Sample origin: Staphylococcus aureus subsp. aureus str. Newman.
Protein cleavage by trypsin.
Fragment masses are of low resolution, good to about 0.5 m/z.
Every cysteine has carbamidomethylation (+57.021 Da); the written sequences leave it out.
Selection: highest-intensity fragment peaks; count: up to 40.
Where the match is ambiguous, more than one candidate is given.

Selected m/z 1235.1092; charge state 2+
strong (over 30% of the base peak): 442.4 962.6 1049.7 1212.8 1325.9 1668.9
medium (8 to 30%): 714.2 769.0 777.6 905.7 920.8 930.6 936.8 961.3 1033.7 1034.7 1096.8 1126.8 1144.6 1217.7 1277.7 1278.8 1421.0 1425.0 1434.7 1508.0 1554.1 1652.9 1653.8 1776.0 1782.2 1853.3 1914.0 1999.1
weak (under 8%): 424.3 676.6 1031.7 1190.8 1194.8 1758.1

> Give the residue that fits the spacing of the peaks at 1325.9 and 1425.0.
The gap is 99.1, which matches valine (V), residue mass 99.1.

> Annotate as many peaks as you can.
[(1212.8, "y11"), (1325.9, "y12"), (1049.7, "y10"), (962.6, "y9"), (1668.9, "y15"), (1421.0, "b12"), (1144.6, "b10"), (777.6, "y7"), (1425.0, "y13"), (1554.1, "y14"), (1853.3, "y17"), (1782.2, "y16"), (1508.0, "b13"), (1126.8, "b10-H2O"), (1776.0, "b16-H2O"), (905.7, "y8"), (676.6, "y6"), (1194.8, "y11-H2O"), (1031.7, "y10-H2O")]

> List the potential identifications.
CQSLQAIDEVLYSGQTGMLSLR
Match probability: 0.99

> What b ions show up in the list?
b10, b12 and b13.

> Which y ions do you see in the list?
y6, y7, y8, y9, y10, y11, y12, y13, y14, y15, y16 and y17.